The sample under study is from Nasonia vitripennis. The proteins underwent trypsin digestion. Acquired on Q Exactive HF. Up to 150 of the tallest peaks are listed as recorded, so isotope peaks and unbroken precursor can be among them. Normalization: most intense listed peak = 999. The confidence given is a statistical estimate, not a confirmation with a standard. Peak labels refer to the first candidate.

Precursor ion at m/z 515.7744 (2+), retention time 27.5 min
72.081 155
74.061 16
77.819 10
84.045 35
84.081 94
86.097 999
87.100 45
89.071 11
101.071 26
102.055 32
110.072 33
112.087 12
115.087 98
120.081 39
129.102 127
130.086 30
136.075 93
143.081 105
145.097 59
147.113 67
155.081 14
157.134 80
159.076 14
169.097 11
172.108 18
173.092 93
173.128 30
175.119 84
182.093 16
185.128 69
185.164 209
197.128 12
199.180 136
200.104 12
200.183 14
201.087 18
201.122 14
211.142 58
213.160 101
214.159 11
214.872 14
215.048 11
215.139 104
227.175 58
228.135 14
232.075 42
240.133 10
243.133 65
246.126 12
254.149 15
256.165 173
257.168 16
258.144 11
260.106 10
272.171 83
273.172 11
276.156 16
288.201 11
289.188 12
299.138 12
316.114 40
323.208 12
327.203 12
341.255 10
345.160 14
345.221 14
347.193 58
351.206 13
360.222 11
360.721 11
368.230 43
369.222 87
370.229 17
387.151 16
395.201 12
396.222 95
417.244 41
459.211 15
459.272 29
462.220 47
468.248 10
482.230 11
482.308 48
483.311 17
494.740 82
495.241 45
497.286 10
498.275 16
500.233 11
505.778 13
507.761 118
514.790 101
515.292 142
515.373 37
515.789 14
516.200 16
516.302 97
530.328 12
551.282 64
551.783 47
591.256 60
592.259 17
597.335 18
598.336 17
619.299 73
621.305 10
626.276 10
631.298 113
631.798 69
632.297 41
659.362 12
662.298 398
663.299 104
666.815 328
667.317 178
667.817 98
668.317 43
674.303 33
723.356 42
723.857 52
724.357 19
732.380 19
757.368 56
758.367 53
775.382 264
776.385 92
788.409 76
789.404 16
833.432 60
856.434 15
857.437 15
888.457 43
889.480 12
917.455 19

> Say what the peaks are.
  147.113 y1
  276.156 y2
  347.193 y3
  462.220 y4
  591.256 y5
  662.298 y6
  775.382 y7
  888.457 y8
  143.081 b2
  256.165 b3
  129.102 y1-H2O
  130.086 y1-NH3
  258.144 y2-H2O
  757.368 y7-H2O
  115.087 a2
  316.114 int(AED)
  387.151 int(AEDA)
  84.045 imm E-H2O
  84.081 imm K-NH3
  86.097 imm L/I
  102.055 imm E
  87.100 imm L/I 13C
  257.168 b3 13C
  592.259 y5 13C
  663.299 y6 13C
  758.367 y7-H2O 13C
  776.385 y7 13C

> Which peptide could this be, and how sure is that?
AAIIAEDAEK - 0.99
Probably mixed in: IEEELGAAAK, 2+, precursor 515.77. Ions: b2 243.133, y3 289.188, y4 360.222, y5 417.244, y6 530.328, y8 788.409, y9 917.455